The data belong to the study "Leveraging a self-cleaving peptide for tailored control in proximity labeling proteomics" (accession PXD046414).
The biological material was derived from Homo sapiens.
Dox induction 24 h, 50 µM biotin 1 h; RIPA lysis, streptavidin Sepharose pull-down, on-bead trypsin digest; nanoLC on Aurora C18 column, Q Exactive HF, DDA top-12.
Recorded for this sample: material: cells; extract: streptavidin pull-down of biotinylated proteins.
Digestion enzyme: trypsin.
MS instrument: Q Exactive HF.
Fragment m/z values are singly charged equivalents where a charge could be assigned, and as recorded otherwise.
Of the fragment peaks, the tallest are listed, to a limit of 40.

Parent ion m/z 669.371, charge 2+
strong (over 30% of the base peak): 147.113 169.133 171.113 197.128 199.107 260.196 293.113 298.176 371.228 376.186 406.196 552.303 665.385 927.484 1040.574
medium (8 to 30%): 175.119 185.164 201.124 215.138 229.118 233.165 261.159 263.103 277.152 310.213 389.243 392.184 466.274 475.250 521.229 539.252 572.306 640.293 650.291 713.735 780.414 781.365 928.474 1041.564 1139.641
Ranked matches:
- TPVLFDIYEIK	confident
Theoretical neutral mass: 1336.7279 Da
Bonds covered: 9 of 10
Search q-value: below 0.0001
From protein: Annexin A11 (ANXA11, P50995)
Taxon: Homo sapiens
Neutral mass: 1336.727 Da
Residues the ladder does not order: T1-P2
Annotated peaks: y1+ (147.11), internal PV-CO (169.13), a2+ (171.11), internal PV (197.13), b2+ (199.11), internal DI-CO (201.12), internal DI (229.12), internal LF-CO (233.17), y2+ (260.20), internal LF (261.16), internal FD (263.10), internal YE (293.11), b3+ (298.18), internal PVL (310.21), y3-H2O+ (371.23), internal LFD (376.19), y3+ (389.24), internal DIY (392.18), internal IYE (406.20), internal FDIY (539.25), y4+ (552.30), internal PVLFD (572.31), y5+ (665.39), y6+ (780.41), y7+ (927.48), y8+ (1040.57), y9+ (1139.64)